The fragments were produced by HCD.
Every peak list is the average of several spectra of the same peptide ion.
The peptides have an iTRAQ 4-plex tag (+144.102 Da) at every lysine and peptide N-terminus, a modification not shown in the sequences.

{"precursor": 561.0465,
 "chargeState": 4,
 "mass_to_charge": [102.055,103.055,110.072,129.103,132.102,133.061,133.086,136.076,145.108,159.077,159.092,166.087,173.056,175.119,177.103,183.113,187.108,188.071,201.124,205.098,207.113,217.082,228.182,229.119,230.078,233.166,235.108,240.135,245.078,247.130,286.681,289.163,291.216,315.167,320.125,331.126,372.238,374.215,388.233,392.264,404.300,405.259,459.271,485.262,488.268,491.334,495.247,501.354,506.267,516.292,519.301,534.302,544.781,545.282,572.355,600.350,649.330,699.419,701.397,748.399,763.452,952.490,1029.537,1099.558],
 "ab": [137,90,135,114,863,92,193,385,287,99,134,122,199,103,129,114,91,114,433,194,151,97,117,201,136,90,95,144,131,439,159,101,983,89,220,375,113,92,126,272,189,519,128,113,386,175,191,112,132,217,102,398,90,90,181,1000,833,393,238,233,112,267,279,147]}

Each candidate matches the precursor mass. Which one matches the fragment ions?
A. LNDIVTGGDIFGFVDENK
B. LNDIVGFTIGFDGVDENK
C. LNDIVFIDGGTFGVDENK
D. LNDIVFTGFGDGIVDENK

Selected: A, LNDIVTGGDIFGFVDENK. Count of matched b and y ions: 11 for A, 8 for B, 9 for C and 8 for D.

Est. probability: 99%
Ion assignments: y1 +K 291.216; y2 +N 405.259; y3 +E 534.302; y4 +D 649.330; y5 +V 748.399; y7 +GF 952.490; y8 +F 1099.558; b2 +LN 372.238; b4 +DI 600.350; b5 +V 699.419; b9 1029.537; y2-NH3 388.233; y3-H2O 516.292; a3 459.271; a4 572.355; int. GGD 230.078; int. VTGG 315.167; int. TGGD 331.126; imm(E) 102.055; whole tag 145.108